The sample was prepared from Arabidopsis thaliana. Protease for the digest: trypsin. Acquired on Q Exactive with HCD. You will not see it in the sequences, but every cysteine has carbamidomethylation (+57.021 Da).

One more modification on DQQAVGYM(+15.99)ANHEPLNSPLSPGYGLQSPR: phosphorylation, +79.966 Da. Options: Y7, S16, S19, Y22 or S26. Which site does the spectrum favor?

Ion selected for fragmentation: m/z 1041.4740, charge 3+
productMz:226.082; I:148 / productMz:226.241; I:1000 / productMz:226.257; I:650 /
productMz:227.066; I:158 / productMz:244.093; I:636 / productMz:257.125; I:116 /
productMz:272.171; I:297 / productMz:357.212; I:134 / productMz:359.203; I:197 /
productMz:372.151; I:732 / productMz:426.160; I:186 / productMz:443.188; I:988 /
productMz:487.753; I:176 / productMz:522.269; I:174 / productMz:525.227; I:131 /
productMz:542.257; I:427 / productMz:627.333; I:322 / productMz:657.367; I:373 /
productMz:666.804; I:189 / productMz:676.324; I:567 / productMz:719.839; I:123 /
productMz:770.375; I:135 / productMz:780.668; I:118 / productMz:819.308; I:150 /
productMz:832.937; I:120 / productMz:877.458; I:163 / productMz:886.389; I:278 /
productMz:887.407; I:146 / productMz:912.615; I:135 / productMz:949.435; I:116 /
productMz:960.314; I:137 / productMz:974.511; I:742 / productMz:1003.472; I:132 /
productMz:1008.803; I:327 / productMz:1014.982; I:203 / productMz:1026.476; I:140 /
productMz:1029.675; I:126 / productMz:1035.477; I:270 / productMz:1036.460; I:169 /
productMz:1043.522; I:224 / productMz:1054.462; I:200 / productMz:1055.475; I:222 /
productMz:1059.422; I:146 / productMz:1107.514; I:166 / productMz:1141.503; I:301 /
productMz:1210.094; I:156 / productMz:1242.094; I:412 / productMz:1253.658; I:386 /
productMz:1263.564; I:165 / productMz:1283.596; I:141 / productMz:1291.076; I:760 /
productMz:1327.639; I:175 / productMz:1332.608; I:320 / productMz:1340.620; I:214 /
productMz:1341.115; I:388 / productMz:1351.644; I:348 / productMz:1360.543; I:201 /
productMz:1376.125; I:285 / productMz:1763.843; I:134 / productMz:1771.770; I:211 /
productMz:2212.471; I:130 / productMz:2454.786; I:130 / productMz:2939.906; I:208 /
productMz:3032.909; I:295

Checked against y12(2+) at 676.324, y10 at 1141.503 and y12 at 1351.644: S19 fits, no fit for S16. Judged by y9(2+) at 487.753, y8 at 877.458 and y9 at 974.511, the fit is to S19 and not to Y22. What is seen for y3 at 359.203, y6 at 657.367 and y9 at 974.511 fits S19 and does not fit S26. The answer is S19, corresponding to DQQAVGYM(+15.99)ANHEPLNSPLS(+79.97)PGYGLQSPR.

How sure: almost certain
Interpreted peaks:
b4 443.188
y23(2+) 1291.076
y9 974.511
b3 372.151
b2 244.093
y12(2+) 676.324
b5 542.257
y23-H3PO4(2+) 1242.094
y24(2+) M+1 1341.115
y12-H3PO4 1253.658
y6 657.367
y12 1351.644
y12-H3PO4(2+) 627.333
y10 1141.503
y2 272.171
y25(2+) 1376.125
b16(2+) 886.389
prec-H2O(3+) 1035.477
y10-H3PO4 1043.522
y24(2+) 1340.620
b16 1771.770
y18(2+) 1014.982
y3 359.203
b4-NH3 426.160
y9(2+) 487.753
y10-H3PO4(2+) 522.269
y20(2+) 1107.514
y8 877.458
b2-NH3 227.066
b2-H2O 226.082
b5-NH3 525.227
y13(2+) 719.839
y16-H3PO4(2+) 832.937
int(QQ) 257.125